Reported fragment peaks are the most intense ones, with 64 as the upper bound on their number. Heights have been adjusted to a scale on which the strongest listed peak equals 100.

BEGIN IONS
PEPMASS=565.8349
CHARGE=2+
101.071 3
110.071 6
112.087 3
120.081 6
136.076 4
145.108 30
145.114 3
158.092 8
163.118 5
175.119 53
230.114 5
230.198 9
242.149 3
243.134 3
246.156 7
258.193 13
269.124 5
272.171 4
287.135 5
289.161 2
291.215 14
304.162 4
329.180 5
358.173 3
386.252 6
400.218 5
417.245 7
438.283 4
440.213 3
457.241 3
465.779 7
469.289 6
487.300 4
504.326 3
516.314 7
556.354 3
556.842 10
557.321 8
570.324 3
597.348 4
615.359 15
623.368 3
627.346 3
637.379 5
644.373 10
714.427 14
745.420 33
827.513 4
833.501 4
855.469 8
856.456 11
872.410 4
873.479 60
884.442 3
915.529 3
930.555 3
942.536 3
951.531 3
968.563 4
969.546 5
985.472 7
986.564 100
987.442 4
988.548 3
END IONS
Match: (itraq4)-LQTQVLER
Confidence: confident, 99%
Modified residues: an iTRAQ 4-plex tag on the N-terminus
Elemental formula: C46[13C]3H87N14[15N]O15
Precursor mass error: -2.2 ppm
Intensity explained: 59%
Cleavages seen: 7 of 7
Source protein: Nesprin-2 (Syne2, Q6ZWQ0)
Protein positions: 3011-3018
Taxon: Mus musculus
Precursor neutral mass: 1129.655 Da
Residues whose order the peaks leave open: none
Assignments:
mz,ion
175.119,y1 +R
304.162,y2 +E
417.245,y3 +L
516.314,y4 +V
644.373,y5 +Q
745.420,y6 +T
873.479,y7 +Q
258.193,b1 +(itraq4)-L
386.252,b2 +Q
487.300,b3 +T
615.359,b4 +Q
714.427,b5 +V
827.513,b6 +L
158.092,y1-NH3
287.135,y2-NH3
400.218,y3-NH3
627.346,y5-NH3
855.469,y7-H2O
856.456,y7-NH3
469.289,b3-H2O
597.348,b4-H2O
230.198,a1
557.321,precursor-NH3++
230.114,QT internal
243.134,LE internal
329.180,TQV internal
358.173,QTQ internal
457.241,QTQV internal
101.071,immonium Q
112.087,immonium R-NH3
145.108,whole tag

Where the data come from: The analysed material came from Mus musculus. Conditions of this sample: material: sperm; itraq mix: Cmtm4 knockout and wild type. Digest: trypsin. Instrument: Q Exactive.